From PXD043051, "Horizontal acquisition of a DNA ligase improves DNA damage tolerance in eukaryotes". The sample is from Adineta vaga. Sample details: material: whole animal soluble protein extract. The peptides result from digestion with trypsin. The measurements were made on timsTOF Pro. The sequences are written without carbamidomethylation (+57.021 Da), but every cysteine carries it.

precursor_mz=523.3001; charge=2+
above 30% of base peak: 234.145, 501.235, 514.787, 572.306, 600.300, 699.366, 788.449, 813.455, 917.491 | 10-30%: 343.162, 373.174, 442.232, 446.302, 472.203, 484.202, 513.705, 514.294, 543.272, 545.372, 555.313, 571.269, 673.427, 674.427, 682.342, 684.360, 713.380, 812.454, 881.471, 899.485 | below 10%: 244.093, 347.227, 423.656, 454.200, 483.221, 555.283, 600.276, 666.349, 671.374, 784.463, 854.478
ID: KEDGAVVISK, confident
Modifications: none
Chemical formula: C45H80N12O16
Calculated monoisotopic mass: 1044.5815 Da
Mass error: +3.9 ppm
Explained intensity: 75%
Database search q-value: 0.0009
Order not fixed by the main ion series: G4-A5
Identified fragments:
- y2, 234.145
- internal-DGA, 244.093
- internal-DGAV, 343.162
- y3, 347.227
- b3, 373.174
- y4, 446.302
- b5-H2O, 483.221
- b5-NH3, 484.202
- b5, 501.235
- parent-H2O++, 514.294
- parent-NH3++, 514.787
- y5, 545.372
- a6, 572.306
- b6, 600.300
- a7, 671.374
- y7, 673.427
- b7-NH3, 682.342
- b7, 699.366
- a8, 784.463
- y8, 788.449
- b8, 812.454
- b9-H2O, 881.471
- b9, 899.485
- y9, 917.491